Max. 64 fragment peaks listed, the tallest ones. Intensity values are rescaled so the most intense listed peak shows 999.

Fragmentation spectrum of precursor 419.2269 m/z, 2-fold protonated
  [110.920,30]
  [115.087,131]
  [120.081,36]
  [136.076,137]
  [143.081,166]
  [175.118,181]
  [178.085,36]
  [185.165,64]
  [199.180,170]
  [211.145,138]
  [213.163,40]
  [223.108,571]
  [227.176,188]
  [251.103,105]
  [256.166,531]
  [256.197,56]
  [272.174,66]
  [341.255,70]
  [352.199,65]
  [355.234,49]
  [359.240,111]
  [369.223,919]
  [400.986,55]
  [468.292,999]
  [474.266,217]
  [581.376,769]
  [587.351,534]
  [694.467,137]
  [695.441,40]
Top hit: SYLDAIR, 95%
PTMs: none | Calculated monoisotopic mass: 836.4392 Da | Error: +0.0 ppm | Share of listed intensity explained: 28% | Protein: E3 ubiquitin-protein ligase makorin-2 (MKRN2, Q9H000) | Position in protein: 146-152 | Protein's organism: Homo sapiens
Fragment matches: 136.076 = immonium Y, 175.118 = y1, 223.108 = a2, 251.103 = b2, 359.240 = y3, 474.266 = y4, 587.351 = y5

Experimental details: The sample under study is from Homo sapiens. Conditions of this sample: strain: HEK293T; material: cell lysate immunoprecipitate; genotype: overexpression of tagged ZMYND8, ubiquitin and SPOP. The sample was digested using trypsin. The mass spectrometer used for acquisition was LTQ Orbitrap Elite. Processing: isotope clusters collapsed and converted to charge 1; other peaks left as measured.